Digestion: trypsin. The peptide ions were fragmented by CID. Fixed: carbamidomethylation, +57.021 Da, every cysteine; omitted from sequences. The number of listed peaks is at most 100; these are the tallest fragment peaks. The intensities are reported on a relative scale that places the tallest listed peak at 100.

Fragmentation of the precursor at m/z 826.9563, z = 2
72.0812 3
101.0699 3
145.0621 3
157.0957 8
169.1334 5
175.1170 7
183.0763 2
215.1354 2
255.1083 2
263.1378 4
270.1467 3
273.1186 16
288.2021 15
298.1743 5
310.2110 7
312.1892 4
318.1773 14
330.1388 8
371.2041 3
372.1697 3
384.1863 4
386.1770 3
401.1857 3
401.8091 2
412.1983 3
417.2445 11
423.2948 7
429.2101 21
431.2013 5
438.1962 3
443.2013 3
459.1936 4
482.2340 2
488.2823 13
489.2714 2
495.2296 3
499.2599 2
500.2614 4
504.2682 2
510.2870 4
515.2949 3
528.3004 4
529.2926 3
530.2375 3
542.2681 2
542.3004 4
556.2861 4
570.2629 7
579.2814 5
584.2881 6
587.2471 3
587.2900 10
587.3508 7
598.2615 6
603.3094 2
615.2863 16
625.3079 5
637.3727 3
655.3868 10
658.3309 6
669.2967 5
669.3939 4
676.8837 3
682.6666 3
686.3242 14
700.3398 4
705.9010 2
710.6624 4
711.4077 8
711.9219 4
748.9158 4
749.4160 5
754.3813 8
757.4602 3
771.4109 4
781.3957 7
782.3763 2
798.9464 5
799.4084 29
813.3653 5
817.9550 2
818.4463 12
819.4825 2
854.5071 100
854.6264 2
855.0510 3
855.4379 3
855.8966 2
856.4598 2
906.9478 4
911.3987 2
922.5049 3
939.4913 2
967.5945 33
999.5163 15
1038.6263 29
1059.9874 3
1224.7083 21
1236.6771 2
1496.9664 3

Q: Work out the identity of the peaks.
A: 175.1170 -> y1+, 288.2021 -> y2+, 417.2445 -> y3+, 488.2823 -> y4+, 587.3508 -> y5+, 757.4602 -> y7+, 854.5071 -> y8+, 967.5945 -> y9+, 1038.6263 -> y10+, 1224.7083 -> y11+, 676.8837 -> y12++, 748.9158 -> y14++, 157.0957 -> b2+, 429.2101 -> b5+, 615.2863 -> b6+, 686.3242 -> b7+, 799.4084 -> b8+, 1236.6771 -> b13+, 669.3939 -> y6-NH3+, 598.2615 -> b6-NH3+, 669.2967 -> b7-NH3+, 781.3957 -> b8-H2O+, 782.3763 -> b8-NH3+, 587.2900 -> a6+, 658.3309 -> a7+, 771.4109 -> a8+, 817.9550 -> p-H2O++, 818.4463 -> p-NH3++, 145.0621 -> int(SG), 255.1083 -> int(SGQ-H2O), 273.1186 -> int(SGQ), 371.2041 -> int(WAL), 443.2013 -> int(GQWA), 72.0812 -> V immonium, 101.0699 -> Q immonium, 749.4160 -> y14++ iso1

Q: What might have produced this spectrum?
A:
#1 GVSGQWALPAVVAELR [0.99]

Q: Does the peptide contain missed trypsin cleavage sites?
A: Zero.

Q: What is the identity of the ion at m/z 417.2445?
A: The signal at m/z 417.2445 corresponds to y3+, namely the last 3 residues (ELR), charge 1+.

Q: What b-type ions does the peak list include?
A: b2, b5, b6, b7, b8 and b13.

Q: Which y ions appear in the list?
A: y1, y2, y3, y4, y5, y7, y8, y9, y10, y11, y12 and y14.